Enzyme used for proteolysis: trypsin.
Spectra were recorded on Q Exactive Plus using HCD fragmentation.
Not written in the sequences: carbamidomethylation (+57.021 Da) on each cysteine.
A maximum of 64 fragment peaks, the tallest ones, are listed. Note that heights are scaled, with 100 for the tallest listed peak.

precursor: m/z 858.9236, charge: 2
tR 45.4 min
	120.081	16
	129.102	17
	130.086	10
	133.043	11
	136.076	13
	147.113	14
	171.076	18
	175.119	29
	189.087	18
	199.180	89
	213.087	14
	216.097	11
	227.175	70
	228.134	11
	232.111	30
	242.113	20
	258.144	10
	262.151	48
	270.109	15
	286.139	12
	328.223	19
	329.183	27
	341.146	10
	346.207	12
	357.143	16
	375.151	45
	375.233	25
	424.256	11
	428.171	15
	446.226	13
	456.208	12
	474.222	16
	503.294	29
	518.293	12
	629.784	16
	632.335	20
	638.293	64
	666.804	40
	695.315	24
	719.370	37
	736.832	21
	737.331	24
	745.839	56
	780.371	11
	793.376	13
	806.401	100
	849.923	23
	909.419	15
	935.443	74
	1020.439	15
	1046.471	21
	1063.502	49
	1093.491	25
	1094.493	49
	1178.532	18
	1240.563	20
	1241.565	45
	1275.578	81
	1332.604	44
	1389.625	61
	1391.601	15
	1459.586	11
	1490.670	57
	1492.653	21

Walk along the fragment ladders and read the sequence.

The precursor at m/z 858.9236, charge 2+, has a neutral mass of 1715.833 Da.

Here is the y series, read from the C-terminus and starting from water plus a proton (19.018):
y1 175.119: +156.101 = R
y2 262.151: +87.032 = S
y3 375.233: +113.082 = L/I
y4 503.294: +128.061 = Q
y5 632.335: +129.041 = E
y6 719.370: +87.035 = S
y7 806.401: +87.031 = S
y8 935.443: +129.042 = E
y9 1063.502: +128.059 = Q
y10 1178.532: +115.030 = D
y11 1275.578: +97.046 = P
y12 1332.604: +57.026 = G
y13 1389.625: +57.021 = G
y14 1490.670: +101.045 = T
Final y -> MH+: 226.17 = perhaps L/I + L/I

b series, read from the N-terminus, starting from a proton (1.007):
b2 227.175: +226.168 = perhaps L/I + L/I
b3 328.223: +101.048 = T

Result: <gap 226.168>TGGPDQESSEQLSR, incomplete where a mass is shown. Read L as L or I.

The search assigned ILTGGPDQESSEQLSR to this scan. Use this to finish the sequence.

226.168: IL, 226.168 by calculation
Calculated mass 1715.833 Da; observed 1715.833 Da.

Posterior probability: 0.99
Annotation:
175.119 y1
199.180 a2
213.087 internal PD
216.097 internal TGG
227.175 b2
262.151 y2
270.109 internal GPD
328.223 b3
329.183 internal QLS
341.146 internal PDQ
375.233 y3
424.256 b5-H2O
503.294 y4
629.784 y11-NH3(2+)
632.335 y5
638.293 y11(2+)
666.804 y12(2+)
695.315 y13(2+)
719.370 y6
736.832 y14-H2O(2+)
737.331 y14-NH3(2+)
745.839 y14(2+)
793.376 y15-H2O(2+)
806.401 y7
849.923 precursor-H2O(2+)
935.443 y8
1046.471 y9-NH3
1063.502 y9
1178.532 y10
1275.578 y11
1332.604 y12
1389.625 y13
1490.670 y14